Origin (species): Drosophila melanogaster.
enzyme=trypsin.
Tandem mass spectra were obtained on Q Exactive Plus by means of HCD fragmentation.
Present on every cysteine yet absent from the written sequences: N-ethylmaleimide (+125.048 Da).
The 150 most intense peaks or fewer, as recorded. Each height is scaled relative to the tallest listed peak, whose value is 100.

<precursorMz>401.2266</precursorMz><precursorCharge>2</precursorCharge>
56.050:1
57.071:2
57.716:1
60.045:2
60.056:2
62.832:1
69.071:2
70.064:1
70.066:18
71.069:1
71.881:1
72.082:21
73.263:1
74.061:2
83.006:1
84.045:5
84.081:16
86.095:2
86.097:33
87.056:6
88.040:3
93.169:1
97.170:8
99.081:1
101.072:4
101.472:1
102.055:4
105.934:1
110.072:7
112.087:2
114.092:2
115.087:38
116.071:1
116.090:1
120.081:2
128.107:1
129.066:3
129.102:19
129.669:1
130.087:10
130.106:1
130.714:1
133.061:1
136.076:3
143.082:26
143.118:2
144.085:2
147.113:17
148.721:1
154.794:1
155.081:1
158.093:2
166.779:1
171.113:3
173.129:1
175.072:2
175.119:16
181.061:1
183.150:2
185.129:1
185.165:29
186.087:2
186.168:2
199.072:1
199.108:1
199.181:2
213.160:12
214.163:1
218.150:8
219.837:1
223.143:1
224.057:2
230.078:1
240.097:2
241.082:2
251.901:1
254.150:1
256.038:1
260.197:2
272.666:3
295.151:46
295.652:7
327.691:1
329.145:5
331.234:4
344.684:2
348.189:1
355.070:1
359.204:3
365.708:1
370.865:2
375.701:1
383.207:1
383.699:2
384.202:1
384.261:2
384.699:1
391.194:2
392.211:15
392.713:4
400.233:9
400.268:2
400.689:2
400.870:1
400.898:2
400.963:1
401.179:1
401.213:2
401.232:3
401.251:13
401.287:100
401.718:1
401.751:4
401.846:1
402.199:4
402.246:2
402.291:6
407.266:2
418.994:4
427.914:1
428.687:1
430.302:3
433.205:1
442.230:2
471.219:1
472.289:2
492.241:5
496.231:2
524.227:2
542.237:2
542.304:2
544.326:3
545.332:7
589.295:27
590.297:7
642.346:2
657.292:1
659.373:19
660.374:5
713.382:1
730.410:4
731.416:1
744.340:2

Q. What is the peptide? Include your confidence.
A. AANDVIAK
Match probability: 99%
Next best: nothing close

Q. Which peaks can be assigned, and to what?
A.
immonium V 72.082
immonium K-NH3 84.081
immonium L/I 86.097
immonium N 87.056
immonium D 88.040
a2 115.087
a2 13C 116.090
y1-H2O 129.102
y1-NH3 130.087
y1-H2O 13C 130.106
b2 143.082
b2 13C 144.085
y1 147.113
y2 218.150
b3-NH3 240.097
internal NDV 329.145
y3 331.234
y7^2 365.708
y4 430.302
internal NDVI 442.230
b5 471.219
y5 545.332
y6-NH3 642.346
y6 659.373
y6 13C 660.374
y7-NH3 713.382
y7 730.410
y7 13C 731.416

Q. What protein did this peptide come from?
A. Short stop, isoform H (shot, A1Z9J3), residues 7260 to 7267.

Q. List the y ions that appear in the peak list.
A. y1, y2, y3, y4, y5, y6 and y7.

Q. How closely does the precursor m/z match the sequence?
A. Theory gives m/z 401.2269; the error is then -0.7 ppm.

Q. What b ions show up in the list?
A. b2 and b5.